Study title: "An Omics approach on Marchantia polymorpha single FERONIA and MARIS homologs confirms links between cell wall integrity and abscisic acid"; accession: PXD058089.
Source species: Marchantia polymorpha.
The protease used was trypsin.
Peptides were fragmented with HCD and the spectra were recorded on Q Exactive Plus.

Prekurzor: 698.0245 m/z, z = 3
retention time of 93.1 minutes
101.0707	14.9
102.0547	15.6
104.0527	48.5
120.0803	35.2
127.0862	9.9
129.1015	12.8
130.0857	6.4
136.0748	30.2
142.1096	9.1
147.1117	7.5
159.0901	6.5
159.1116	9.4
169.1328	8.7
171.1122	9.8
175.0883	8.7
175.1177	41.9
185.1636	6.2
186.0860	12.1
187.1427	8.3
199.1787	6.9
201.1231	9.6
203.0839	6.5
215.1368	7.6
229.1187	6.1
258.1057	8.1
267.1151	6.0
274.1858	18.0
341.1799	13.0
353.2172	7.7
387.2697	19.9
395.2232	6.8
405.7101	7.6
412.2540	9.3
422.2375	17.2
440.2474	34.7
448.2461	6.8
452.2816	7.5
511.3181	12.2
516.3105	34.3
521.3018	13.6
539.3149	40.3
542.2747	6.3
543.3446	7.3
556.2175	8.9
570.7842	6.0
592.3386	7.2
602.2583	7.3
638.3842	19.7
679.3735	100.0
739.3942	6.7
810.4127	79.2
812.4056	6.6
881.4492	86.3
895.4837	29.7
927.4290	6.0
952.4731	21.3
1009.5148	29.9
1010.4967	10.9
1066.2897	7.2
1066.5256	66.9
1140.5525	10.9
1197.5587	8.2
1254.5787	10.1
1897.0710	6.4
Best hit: VSGPVVVAEGMGGAAMYELVR 99%
Modified residues: none
Formula: C91H150N24O28S2
Theoretical neutral mass: 2091.0493 Da
Matched intensity: 74%
Cleavages seen: 15 of 20
Precursor neutral mass: 2091.052 Da
Residues whose order the peaks leave open: V1-P4, A8-E9, G13-A14
Peak identities: 679.3735 y5; 881.4492 y7; 810.4127 y6; 1066.5256 y10; 104.0527 M immonium; 175.1177 y1; 539.3149 b6; 440.2474 b5; 516.3105 y4; 136.0748 Y immonium; 1009.5148 y9; 895.4837 b10; 387.2697 y3; 638.3842 b7; 274.1858 y2; 422.2375 b5-H2O; 102.0547 E immonium; 521.3018 b6-H2O; 341.1799 b4; 511.3181 a6; 186.0860 int. GGA; 1254.5787 y12; 171.1122 int. VA; 159.1116 a2; 412.2540 a5; 175.0883 int. AM-CO; 1197.5587 y11; 258.1057 int. AEG; 353.2172 int. GPVV; 405.7101 y6²⁺; 203.0839 int. AM